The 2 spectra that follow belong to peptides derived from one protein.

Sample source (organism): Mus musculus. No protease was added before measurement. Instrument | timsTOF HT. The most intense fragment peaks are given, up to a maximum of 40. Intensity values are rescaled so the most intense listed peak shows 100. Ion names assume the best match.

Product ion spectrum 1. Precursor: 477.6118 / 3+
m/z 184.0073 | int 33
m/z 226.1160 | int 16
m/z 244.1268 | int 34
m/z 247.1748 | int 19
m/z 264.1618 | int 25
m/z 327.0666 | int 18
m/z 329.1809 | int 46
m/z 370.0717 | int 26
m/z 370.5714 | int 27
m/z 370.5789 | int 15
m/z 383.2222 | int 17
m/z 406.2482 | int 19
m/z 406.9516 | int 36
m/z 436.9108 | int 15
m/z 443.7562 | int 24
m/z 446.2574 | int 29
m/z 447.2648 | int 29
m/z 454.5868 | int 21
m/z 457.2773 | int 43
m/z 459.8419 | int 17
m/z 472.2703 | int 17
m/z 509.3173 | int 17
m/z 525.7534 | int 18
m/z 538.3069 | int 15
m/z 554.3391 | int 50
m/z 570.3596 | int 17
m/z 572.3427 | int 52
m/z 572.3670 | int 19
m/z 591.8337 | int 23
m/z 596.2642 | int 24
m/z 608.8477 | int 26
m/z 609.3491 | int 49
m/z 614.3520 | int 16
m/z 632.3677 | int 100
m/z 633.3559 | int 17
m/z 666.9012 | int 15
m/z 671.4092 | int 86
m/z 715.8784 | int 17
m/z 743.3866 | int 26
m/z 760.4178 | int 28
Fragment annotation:
m/z 264.16: y5-18^2
m/z 329.18: int. TQV
m/z 443.76: b8^2
m/z 446.26: y4
m/z 457.28: int. KTQV
m/z 554.34: b5-18
m/z 572.34: b5
m/z 608.85: y11^2
m/z 614.35: y6-18
m/z 632.37: y6
m/z 671.41: b6
m/z 743.39: y7-17
m/z 760.42: y7
Top hit: TLKTQVQSVIDKA, probability 0.99

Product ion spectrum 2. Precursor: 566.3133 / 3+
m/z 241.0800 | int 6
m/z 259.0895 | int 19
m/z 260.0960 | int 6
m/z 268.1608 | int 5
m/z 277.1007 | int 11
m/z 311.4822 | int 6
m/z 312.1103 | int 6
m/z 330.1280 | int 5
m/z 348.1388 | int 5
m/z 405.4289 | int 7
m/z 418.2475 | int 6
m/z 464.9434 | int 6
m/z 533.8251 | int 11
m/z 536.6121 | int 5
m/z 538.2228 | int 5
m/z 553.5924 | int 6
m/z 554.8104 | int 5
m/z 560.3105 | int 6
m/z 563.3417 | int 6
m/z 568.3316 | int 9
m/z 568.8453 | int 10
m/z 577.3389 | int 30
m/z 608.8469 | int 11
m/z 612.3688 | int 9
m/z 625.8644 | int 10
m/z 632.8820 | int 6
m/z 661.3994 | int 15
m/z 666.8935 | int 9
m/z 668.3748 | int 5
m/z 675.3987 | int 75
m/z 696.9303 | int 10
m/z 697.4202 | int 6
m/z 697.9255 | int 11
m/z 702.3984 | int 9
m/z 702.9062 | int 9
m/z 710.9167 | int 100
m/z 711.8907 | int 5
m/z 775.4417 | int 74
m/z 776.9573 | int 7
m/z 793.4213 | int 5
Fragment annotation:
m/z 259.09: y2-18
m/z 277.10: y2
m/z 330.13: y3-18
m/z 348.14: y3
m/z 533.83: b9^2
m/z 560.31: p-18^3
m/z 568.33: b10-18^2
m/z 577.34: b10^2
m/z 612.37: b5
m/z 625.86: b11^2
m/z 666.89: b12-17^2
m/z 675.40: b12^2
m/z 702.40: b13-17^2
m/z 702.91: b13-17^2+i
m/z 710.92: b13^2
m/z 775.44: b14^2
Top hit: KLQELQGRLSPVAEE, probability 0.99

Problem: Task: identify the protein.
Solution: Apolipoprotein A-I (Apoa1, Q00623).

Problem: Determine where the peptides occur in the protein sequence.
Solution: KLQELQGRLSPVAEE (156-170), TLKTQVQSVIDKA (245-257).

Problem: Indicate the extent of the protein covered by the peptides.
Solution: 11% of the sequence (28 out of 264 residues).